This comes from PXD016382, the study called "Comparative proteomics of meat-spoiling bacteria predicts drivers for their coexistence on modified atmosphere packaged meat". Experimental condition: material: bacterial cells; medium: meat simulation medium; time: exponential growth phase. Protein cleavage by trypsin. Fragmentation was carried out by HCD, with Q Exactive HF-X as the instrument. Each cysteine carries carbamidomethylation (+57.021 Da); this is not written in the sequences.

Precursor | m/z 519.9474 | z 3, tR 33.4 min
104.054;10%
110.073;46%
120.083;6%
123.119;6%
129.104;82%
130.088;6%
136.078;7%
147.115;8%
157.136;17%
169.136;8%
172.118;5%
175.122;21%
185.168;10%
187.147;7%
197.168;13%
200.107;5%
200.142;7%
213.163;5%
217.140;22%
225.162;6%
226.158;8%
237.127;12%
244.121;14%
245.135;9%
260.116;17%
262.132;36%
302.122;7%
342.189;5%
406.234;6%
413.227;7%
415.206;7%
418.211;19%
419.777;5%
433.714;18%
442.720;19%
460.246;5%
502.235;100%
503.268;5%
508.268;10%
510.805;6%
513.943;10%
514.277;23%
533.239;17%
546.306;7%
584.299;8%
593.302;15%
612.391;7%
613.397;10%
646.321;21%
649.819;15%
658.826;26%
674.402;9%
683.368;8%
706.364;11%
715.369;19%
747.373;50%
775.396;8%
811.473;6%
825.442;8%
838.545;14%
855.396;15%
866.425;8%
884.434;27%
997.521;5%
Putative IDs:
1. KLMSTIHTIDNER, probability 99%
Modified residues: none | Calculated mass: 1556.7981 Da | Share of listed intensity explained: 46% | Bonds covered: 10 of 12 | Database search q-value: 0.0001 | Precursor neutral mass: 1556.820 Da | Residues the ladder does not order: S4-T5, N11-E12
Fragment annotation:
104.054;10% [Imm-M]
110.073;46% [Imm-H]
120.083;6% [?]
123.119;6% [?]
129.104;82% [?]
130.088;6% [?]
136.078;7% [?]
147.115;8% [?]
157.136;17% [?]
169.136;8% [?]
172.118;5% [?]
175.122;21% [y1]
185.168;10% [?]
187.147;7% [?]
197.168;13% [?]
200.107;5% [?]
200.142;7% [?]
213.163;5% [?]
217.140;22% [internal LM-CO]
225.162;6% [b2-NH3]
226.158;8% [?]
237.127;12% [?]
244.121;14% [?]
245.135;9% [internal LM]
260.116;17% [?]
262.132;36% [?]
302.122;7% [?]
342.189;5% [?]
406.234;6% [b7^2]
413.227;7% [?]
415.206;7% [?]
418.211;19% [y3]
419.777;5% [?]
433.714;18% [y7-H2O^2]
442.720;19% [y7^2]
460.246;5% [?]
502.235;100% [?]
503.268;5% [?]
508.268;10% [?]
510.805;6% [?]
513.943;10% [prec-H2O^3]
514.277;23% [prec-NH3^3]
533.239;17% [y4]
546.306;7% [?]
584.299;8% [y10-H2O^2]
593.302;15% [y10^2]
612.391;7% [?]
613.397;10% [?]
646.321;21% [y5]
649.819;15% [y11-H2O^2]
658.826;26% [y11^2]
674.402;9% [b6]
683.368;8% [?]
706.364;11% [y12-H2O^2]
715.369;19% [y12^2]
747.373;50% [y6]
775.396;8% [?]
811.473;6% [?]
825.442;8% [?]
838.545;14% [?]
855.396;15% [?]
866.425;8% [y7-H2O]
884.434;27% [y7]
997.521;5% [y8]